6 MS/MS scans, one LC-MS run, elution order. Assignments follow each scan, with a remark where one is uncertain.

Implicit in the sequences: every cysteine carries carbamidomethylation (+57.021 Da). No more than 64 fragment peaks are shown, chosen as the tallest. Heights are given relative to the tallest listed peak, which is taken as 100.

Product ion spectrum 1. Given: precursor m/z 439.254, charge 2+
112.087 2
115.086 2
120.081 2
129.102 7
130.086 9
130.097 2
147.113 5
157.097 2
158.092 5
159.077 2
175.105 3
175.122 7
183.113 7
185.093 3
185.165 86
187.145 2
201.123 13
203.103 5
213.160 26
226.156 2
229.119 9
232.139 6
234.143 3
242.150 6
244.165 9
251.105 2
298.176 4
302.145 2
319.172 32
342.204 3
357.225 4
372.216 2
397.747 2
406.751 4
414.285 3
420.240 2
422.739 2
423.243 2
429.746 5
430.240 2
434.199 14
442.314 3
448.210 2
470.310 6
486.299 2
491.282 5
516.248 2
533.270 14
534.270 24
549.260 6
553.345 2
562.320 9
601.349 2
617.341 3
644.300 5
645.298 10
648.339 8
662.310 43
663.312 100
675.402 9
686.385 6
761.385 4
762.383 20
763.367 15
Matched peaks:
147.113 y(1)
234.143 y(2)
420.240 y(4)
491.282 y(5)
562.320 y(6)
675.402 y(7)
203.103 b(2)
129.102 y(1)-H2O
130.086 y(1)-NH3
185.093 b(2)-H2O
298.176 b(3)-H2O
175.105 a(2)
430.240 precursor-H2O++
Sequence: TTLAAVSSK, 0.90
Modified residues: none
Backbone bonds with an ion: 6 of 8
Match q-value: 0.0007
Probable second peptide in the scan: LVEVDSGR, 2+, precursor 437.73. Ions: b(2) 213.160, y(2) 232.139, y(3) 319.172, b(3) 342.204, y(4) 434.199, y(5) 533.270, y(6) 662.310

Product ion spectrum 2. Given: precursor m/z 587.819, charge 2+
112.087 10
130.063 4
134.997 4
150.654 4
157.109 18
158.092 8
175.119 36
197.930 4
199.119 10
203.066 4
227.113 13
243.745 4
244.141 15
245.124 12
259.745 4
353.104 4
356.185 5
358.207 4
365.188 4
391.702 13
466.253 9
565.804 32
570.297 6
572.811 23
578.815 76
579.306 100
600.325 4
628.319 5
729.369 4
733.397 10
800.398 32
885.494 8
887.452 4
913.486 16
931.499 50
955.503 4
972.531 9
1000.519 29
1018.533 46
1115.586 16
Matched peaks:
175.119 y(1)
733.397 y(6)
931.499 y(8)
466.253 y(8)++
1018.533 y(9)
244.141 b(2)
628.319 b(5)
729.369 b(6)
365.188 b(6)++
800.398 b(7)
913.486 b(8)
1000.519 b(9)
157.109 y(1)-H2O
158.092 y(1)-NH3
245.124 y(2)-NH3
358.207 y(3)-NH3
227.113 b(2)-NH3
356.185 b(6)-H2O++
391.702 b(7)-H2O++
600.325 a(5)
885.494 a(8)
972.531 a(9)
578.815 precursor-H2O++
579.306 precursor-NH3++
112.087 imm R-NH3
Sequence: RSPTWTALSR, 0.99
Modified residues: none
Backbone bonds with an ion: 8 of 9
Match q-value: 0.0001

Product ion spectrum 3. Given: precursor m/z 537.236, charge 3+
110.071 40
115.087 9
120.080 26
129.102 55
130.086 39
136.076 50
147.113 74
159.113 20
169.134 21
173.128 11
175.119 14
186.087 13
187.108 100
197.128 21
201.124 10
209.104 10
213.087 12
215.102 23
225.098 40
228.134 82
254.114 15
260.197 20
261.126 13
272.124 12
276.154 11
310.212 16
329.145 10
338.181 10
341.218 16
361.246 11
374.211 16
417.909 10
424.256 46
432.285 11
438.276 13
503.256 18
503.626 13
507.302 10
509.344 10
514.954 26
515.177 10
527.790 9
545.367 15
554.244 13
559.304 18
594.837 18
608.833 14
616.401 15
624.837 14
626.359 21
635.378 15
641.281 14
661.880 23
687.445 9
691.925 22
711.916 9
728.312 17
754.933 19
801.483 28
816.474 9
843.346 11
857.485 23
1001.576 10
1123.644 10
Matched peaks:
147.113 y(1)
276.154 y(2)
554.244 y(4)
641.281 y(5)
728.312 y(6)
843.346 y(7)
261.126 b(2)
374.211 b(3)
503.256 b(4)
129.102 y(1)-H2O
130.086 y(1)-NH3
197.128 b(2)-CH4SO
310.212 b(3)-CH4SO
136.076 imm Y
Sequence: M[+15.9949]LLEYTDSSYDEK, 0.99
Modified residues: oxidation on M1
Backbone bonds with an ion: 9 of 12
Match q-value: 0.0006

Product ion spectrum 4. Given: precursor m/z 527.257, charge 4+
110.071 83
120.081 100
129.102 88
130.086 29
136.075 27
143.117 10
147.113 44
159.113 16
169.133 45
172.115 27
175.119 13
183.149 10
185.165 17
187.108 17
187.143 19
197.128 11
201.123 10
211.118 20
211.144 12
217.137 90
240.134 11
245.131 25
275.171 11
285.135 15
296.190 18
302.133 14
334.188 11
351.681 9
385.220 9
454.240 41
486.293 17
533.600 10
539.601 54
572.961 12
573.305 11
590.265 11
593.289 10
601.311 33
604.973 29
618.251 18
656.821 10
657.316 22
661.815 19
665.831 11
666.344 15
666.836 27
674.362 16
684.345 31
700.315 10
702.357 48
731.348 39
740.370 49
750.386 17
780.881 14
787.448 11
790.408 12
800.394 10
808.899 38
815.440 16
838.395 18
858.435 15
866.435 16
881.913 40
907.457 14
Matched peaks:
147.113 y(1)
486.293 y(4)
866.435 y(7)
665.831 y(11)++
731.348 y(12)++
780.881 y(13)++
838.395 y(14)++
881.913 y(15)++
245.131 b(2)
129.102 y(1)-H2O
130.086 y(1)-NH3
593.289 y(10)-NH3++
656.821 y(11)-H2O++
657.316 y(11)-NH3++
217.137 a(2)
302.133 int VSD
110.071 imm H
Sequence: MIVSDVMQQAHHDQPLEK, 0.99
Modified residues: none
Backbone bonds with an ion: 9 of 17
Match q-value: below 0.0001

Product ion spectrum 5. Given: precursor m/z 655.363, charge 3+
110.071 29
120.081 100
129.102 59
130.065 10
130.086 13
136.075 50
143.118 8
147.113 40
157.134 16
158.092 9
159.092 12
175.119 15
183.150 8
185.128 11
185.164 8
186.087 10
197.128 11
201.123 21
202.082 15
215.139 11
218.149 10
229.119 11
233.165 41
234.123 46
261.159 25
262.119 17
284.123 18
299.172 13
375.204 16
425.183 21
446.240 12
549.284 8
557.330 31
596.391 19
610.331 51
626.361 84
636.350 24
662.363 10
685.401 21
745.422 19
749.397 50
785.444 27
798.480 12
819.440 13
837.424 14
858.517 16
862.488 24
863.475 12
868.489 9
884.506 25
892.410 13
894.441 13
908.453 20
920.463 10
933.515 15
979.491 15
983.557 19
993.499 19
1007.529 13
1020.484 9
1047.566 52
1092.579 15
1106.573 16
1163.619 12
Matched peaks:
147.113 y(1)
745.422 y(6)
858.517 y(7)
868.489 y(15)++
229.119 b(2)
894.441 b(8)
993.499 b(9)
1106.573 b(10)
610.331 b(11)++
129.102 y(1)-H2O
130.086 y(1)-NH3
201.123 a(2)
Sequence: EVPRAPEDVILALEERK, 0.90
Modified residues: none
Backbone bonds with an ion: 6 of 16
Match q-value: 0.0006

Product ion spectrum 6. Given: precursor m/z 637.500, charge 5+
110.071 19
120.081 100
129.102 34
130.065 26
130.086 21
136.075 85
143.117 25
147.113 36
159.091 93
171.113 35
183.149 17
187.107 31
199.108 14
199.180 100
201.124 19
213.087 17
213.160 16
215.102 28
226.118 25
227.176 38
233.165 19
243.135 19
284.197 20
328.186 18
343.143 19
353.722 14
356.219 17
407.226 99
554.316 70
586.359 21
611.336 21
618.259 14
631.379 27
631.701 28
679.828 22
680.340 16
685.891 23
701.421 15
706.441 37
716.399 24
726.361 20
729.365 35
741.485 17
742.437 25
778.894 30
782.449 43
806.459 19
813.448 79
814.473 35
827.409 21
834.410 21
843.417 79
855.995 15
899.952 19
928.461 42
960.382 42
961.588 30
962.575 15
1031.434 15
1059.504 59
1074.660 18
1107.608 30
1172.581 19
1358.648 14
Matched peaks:
147.113 y(1)
782.449 y(7)
1107.608 y(10)
554.316 y(10)++
611.336 y(11)++
618.259 b(7)
960.382 b(10)
129.102 y(1)-H2O
130.086 y(1)-NH3
343.143 int PMN
110.071 imm H
120.081 imm F
159.091 imm W
Sequence: STSGPGMPMNWPQFEEWNPDLPHTTAKK, 0.60; another sequence or form, 0.40
Probable second peptide in the scan: IIEVVDAIMTTAQSHQR, 3+, precursor 638.00. Ions: b(2) 227.176, b(3) 356.219, y(6) 726.361, y(7) 827.409, y(8) 928.461, y(9) 1059.504, y(10) 1172.581, y(12) 1358.648

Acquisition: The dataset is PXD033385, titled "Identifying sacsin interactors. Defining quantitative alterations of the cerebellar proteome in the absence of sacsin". The study's record names Homo sapiens and Mus musculus. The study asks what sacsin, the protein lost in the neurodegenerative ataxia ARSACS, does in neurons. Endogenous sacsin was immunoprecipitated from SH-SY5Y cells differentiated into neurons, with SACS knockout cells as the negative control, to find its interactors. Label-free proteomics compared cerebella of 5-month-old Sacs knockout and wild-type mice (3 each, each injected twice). Recorded for this sample: strain: C57BL/6; material: cerebellum; genotype: Sacs knockout; extract: whole tissue lysate (8 M urea); method: Orbitrap Exploris 480. Proteins were subjected to digestion with trypsin. The fragmentation method was HCD.